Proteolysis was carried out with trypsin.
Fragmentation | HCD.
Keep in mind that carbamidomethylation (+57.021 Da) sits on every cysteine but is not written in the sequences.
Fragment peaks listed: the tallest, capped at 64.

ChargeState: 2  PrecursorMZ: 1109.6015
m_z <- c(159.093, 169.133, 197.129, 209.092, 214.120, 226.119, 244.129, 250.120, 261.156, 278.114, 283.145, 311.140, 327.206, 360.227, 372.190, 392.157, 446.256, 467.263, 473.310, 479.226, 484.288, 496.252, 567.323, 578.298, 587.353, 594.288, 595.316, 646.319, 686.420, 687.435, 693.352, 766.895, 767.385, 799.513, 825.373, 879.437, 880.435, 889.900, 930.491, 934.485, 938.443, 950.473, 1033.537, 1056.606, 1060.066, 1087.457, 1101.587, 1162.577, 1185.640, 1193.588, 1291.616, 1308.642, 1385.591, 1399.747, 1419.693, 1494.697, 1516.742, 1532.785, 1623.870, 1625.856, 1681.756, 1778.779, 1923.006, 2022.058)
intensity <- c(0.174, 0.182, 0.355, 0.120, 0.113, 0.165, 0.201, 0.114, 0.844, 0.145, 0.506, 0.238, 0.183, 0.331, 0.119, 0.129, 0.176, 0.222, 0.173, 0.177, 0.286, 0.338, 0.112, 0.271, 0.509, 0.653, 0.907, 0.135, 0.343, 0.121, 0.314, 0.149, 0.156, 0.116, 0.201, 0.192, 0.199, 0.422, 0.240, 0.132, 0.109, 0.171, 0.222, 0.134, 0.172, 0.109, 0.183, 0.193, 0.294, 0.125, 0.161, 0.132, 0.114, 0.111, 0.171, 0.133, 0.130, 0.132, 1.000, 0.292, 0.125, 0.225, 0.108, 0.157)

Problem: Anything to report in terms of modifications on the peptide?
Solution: No, none to report.

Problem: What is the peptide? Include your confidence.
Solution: VPVGNQPQNVEEQIVNLVNK - 99%

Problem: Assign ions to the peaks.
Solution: a2 (169.133), b2 (197.129), internal NV (214.120), internal QP (226.119), y2-17 (244.129), y2 (261.156), y3 (360.227), b5 (467.263), y4 (473.310), internal PVGNQ (496.252), a6 (567.323), b6-17 (578.298), y5 (587.353), b6 (595.316), y6 (686.420), y7 (799.513), b9 (934.485), b10 (1033.537), y9 (1056.606), y19(2+) (1060.066), b11 (1162.577), y10 (1185.640), b12 (1291.616), b13 (1419.693), b14 (1532.785), y14 (1623.870), y17 (1923.006), y18 (2022.058)

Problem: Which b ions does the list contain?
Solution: b2, b5, b6, b9, b10, b11, b12, b13 and b14.

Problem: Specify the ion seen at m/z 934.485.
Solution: The peak at m/z 934.485 is assigned to b9, which represents the first 9 residues (VPVGNQPQN), charge 1+.

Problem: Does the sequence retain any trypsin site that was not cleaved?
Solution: No site was missed.